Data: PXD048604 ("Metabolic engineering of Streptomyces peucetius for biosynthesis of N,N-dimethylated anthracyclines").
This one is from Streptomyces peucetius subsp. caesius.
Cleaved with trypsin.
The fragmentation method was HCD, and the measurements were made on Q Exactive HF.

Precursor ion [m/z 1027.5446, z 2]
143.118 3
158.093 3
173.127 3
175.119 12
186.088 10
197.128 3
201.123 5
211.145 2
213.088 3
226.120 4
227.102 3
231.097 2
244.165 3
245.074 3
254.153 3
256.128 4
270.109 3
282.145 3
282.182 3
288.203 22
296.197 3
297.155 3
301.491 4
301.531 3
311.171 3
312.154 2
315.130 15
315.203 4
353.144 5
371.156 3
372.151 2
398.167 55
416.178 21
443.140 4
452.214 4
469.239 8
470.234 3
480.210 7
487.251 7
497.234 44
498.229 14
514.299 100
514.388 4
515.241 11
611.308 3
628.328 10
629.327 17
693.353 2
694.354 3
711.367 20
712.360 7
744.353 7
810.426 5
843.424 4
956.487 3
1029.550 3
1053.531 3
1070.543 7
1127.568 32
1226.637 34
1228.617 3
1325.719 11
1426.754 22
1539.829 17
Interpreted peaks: 158.093 [a2]; 173.127 [internal TV-CO]; 175.119 [y1]; 186.088 [b2]; 201.123 [internal TV]; 213.088 [internal DP]; 227.102 [internal PE]; 231.097 [internal ET]; 288.203 [y2]; 315.130 [b3]; 398.167 [b4-H2O]; 416.178 [b4]; 487.251 [a5]; 497.234 [b5-H2O]; 514.299 [y4]; 515.241 [b5]; 628.328 [b6]; 629.327 [y5]; 711.367 [b7-H2O]; 744.353 [y6]; 843.424 [y7]; 1053.531 [y9-NH3]; 1070.543 [y9]; 1127.568 [y10]; 1226.637 [y11]; 1325.719 [y12]; 1426.754 [y13]; 1539.829 [y14]
Peptide: (cam)-AGETVITVVGNLVDDPELR [likely, 75%] or something else [long shot, 25%]
Precursor neutral mass: 2053.075 Da